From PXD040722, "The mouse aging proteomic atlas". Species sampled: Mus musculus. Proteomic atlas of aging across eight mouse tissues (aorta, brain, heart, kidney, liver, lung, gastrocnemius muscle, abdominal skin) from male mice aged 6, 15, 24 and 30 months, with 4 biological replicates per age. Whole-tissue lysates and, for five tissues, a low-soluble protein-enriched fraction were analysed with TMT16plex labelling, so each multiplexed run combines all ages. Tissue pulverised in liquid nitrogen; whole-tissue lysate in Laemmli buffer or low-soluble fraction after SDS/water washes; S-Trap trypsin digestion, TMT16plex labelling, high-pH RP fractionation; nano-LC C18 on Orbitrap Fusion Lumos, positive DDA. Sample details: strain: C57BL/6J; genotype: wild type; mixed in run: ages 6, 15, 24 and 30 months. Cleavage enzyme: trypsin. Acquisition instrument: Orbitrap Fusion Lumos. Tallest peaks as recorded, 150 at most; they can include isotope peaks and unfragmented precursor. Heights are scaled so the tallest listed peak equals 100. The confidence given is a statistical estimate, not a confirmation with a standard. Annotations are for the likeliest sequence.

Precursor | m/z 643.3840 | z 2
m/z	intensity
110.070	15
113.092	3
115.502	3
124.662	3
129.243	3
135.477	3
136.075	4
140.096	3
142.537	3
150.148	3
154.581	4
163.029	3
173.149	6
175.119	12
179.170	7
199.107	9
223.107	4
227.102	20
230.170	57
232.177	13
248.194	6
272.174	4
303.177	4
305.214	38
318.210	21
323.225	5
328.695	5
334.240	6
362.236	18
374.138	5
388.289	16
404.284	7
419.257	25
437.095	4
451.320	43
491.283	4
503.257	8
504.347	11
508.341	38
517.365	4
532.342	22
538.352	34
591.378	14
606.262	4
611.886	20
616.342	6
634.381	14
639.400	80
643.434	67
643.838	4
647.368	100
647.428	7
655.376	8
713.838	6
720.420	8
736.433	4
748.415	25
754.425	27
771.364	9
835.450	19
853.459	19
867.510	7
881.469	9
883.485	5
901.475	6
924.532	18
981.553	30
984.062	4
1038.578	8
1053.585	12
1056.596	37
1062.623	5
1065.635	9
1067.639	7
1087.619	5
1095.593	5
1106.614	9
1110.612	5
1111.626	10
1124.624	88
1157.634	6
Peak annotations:
- 305.214: cleaved tag
- 334.240: a1
- 362.236: b1
- 419.257: b2
- 451.320: y1
- 504.347: a3
- 532.342: b3
- 538.352: y2
- 634.381: precursor-H2O^2
- 639.400: y3
- 647.368: b4
- 720.420: a5
- 748.415: b5
- 754.425: y4
- 835.450: b6
- 867.510: y5
- 924.532: y6
Ranked matches:
1. [+304.2071]-GGLDTSK[+304.2071] | very high
Modified residues: a TMTpro tag on the N-terminus and a TMTpro tag on K7 | Formula: C43[13C]14H98N10[15N]4O18 | Mass error: -0.0 ppm | Bonds covered: 6 of 6 | Order not fixed by the main ion series: none